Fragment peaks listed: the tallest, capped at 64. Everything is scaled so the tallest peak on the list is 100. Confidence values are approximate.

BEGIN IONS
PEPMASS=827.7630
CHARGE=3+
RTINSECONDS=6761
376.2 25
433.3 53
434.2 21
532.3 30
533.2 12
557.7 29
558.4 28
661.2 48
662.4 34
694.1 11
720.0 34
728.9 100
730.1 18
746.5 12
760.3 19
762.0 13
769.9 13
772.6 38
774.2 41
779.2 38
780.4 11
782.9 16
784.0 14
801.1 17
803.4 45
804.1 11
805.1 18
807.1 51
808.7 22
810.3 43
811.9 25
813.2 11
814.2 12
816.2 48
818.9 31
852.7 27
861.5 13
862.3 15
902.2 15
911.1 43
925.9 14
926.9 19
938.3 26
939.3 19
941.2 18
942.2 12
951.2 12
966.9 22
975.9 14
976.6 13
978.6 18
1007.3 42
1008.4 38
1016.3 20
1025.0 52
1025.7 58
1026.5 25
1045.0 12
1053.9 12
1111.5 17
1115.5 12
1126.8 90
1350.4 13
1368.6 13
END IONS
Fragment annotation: y1 = 376.2; y2 = 433.3; y3 = 532.3; y4 = 661.2; y5 = 760.3; y8++ = 557.7; y12++ = 728.9; y13++ = 772.6; y16++ = 951.2; b6 = 938.3; b14++ = 861.5; b15++ = 911.1; b17++ = 1025.0; b18++ = 1053.9; b17-H3PO4++ or b16++ = 975.9; y17++ or b7-H2O = 1007.3; y2 13C = 434.2; y3 13C = 533.2; b6 13C = 939.3
Proposed peptide: (+229.16)-AS(+79.97)LPM(+15.99)LSPTGSPQEVEVGK(+229.16)
Confidence in the match: 0.80
Competing matches: (+229.16)-ASLPM(+15.99)LS(+79.97)PTGSPQEVEVGK(+229.16) - 0.15
The fragments leave the site open.
From protein: C-type lectin domain family 2 member D (Clec2d, Q91V08)
Precursor neutral mass: 2480.267 Da

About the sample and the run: This sample is of Mus musculus origin. The sample: strain: Collaborative Cross strains (mixed in multiplex); material: liver; treatment: fasted 6 hours; extract: Fe-NTA phosphopeptide enrichment; multiplexed samples: male and female mice of 58 Collaborative Cross strains plus pooled reference. The peptides come from proteins digested with trypsin. Fragmentation used: CID. Fragments were measured at unit resolution, so match them within 0.5 m/z.